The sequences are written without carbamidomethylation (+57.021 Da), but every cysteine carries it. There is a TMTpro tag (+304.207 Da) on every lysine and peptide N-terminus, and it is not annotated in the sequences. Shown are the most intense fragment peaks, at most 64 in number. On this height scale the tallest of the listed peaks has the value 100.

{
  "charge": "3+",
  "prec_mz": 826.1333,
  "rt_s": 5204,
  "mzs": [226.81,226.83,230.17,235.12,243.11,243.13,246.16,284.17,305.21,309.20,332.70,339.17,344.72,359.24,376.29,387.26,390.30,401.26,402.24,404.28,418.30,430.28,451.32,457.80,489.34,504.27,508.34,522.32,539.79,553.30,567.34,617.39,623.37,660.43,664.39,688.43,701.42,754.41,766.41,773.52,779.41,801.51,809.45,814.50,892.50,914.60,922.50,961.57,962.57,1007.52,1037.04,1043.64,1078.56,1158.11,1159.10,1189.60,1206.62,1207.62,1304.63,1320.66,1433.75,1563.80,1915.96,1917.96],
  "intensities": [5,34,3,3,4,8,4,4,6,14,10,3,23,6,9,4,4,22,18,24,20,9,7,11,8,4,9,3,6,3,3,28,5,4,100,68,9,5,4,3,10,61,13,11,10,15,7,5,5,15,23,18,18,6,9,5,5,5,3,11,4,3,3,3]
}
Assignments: 246.16 [y2] | 359.24 [y3] | 430.28 [y4] | 567.34 [y5] | 284.17 [y5²⁺] | 664.39 [y6] | 332.70 [y6²⁺] | 779.41 [y7] | 892.50 [y8] | 1007.52 [y9] | 1078.56 [y10] | 1206.62 [y11] | 1320.66 [y12] | 1433.75 [y13] | 418.30 [b1] | 489.34 [b2] | 617.39 [b3] | 688.43 [b4] | 801.51 [b5] | 914.60 [b6] | 1043.64 [b7] | 1189.60 [y11-NH3] | 390.30 [a1] | 660.43 [a4] | 773.52 [a5] | 235.12 [int PH] | 243.11 [int NQ] | 243.13 [int IE] | 305.21 [whole tag] | 1207.62 [y11 13C]
Peptide call: IAQAIIELNQADLDPHALAR
ID confidence: 0.99
Modified residues: only the fixed ones
Calculated mass: 2475.3770 Da
Mass error: +0.4 ppm
Share of listed intensity explained: 60%
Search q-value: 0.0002
Observed mass: 2475.378 Da
Order taken from the database: A19-R20

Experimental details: The proteins were cleaved with trypsin. These spectra were measured on Orbitrap Fusion Lumos.